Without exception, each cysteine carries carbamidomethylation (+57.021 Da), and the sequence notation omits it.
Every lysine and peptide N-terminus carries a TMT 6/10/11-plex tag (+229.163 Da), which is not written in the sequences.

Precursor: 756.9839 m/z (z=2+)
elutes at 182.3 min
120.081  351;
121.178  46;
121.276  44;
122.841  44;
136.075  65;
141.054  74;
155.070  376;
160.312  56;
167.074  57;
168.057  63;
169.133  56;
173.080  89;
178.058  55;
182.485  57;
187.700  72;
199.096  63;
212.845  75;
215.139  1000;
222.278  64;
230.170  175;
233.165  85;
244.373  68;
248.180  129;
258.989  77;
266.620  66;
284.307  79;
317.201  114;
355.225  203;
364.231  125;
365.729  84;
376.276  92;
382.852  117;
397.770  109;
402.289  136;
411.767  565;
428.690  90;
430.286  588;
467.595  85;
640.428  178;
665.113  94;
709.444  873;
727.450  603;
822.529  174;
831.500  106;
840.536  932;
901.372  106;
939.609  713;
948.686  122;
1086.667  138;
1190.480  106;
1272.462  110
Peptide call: SLPISLVFLVPV
Reliability: confident, 99%
Close rivals: n/a
Precursor error: +0.2 ppm; Bond coverage: 8 of 11; Taxon: Homo sapiens; Termini: one end was not made by the enzyme; Order not shown by the fragments: P3-I4, L9-V10, P11-V12
Annotation: {"215.139": "y2 +PV", "317.201": "b1 +S", "430.286": "b2 +L", "640.428": "b4 +PI", "727.450": "b5 +S", "840.536": "b6 +L", "939.609": "b7 +V", "1086.667": "b8 +F", "709.444": "b5-H2O", "822.529": "b6-H2O", "402.289": "a2", "120.081": "Imm-F", "230.170": "cleaved tag"}

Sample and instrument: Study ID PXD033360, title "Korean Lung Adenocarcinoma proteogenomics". The material is from Homo sapiens. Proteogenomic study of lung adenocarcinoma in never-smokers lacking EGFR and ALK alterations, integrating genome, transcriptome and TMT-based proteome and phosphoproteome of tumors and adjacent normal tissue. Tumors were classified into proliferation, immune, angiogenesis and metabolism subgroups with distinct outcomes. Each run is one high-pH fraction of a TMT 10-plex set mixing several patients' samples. Conditions of this sample: material: lung tissue; clinical group: never-smoker lung adenocarcinoma without EGFR or ALK alteration; extract: tryptic peptides, high-pH reversed-phase fraction, global proteome; fraction: 11. Digestion protease: trypsin. Fragmentation was carried out by HCD, with Q Exactive as the instrument.